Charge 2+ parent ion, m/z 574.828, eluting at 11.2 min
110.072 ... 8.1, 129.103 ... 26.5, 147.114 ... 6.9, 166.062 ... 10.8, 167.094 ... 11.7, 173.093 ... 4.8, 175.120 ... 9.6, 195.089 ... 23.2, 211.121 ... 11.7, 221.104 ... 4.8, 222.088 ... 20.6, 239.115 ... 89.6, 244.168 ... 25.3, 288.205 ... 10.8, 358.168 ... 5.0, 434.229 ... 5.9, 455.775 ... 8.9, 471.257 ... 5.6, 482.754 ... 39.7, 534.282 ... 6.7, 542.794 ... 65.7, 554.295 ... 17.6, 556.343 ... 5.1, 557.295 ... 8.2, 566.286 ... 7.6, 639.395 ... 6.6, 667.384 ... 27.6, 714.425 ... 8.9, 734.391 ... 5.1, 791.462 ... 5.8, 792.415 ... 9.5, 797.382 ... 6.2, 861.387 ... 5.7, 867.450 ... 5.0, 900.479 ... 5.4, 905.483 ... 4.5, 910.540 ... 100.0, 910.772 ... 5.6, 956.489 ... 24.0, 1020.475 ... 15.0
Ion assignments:
910.540: y9
239.115: b2
129.103: y1-H2O
244.168: y2
554.295: internal-PVTGQA
211.121: a2
792.415: b8
714.425: y7
455.775: y9++
110.072: immonium H
147.114: y1
556.343: y5
221.104: b2-H2O
905.483: b9
Proposed sequence: THPVTGQALPK
Reliability: 0.99
Chemical formula: C51H85N15O15 | Theoretical neutral mass: 1147.6350 Da | Intensity explained: 48% | Cleavages seen: 6 of 10 | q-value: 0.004 | Protein match: Aldehyde ferredoxin oxidoreductase (C3Y92_00790, A0A4V0YQC8) | Residues: 232-242 | Measured neutral mass: 1147.641 Da | Residues whose order the peaks leave open: T1-H2, P3-V4, T5-G6, Q7-A8

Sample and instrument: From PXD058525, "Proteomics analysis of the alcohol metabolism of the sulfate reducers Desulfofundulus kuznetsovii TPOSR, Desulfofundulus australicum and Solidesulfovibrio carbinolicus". Conditions of this sample: material: cells; genotype: wild type; treatment: electron donor: methanol; dose: 20 mM; medium: sulfate basal medium with cobalt and vitamin B12; time: mid-exponential phase. The enzyme used for digestion was trypsin. The peptide ions were fragmented by HCD; the mass spectrometer was Orbitrap Exploris 480.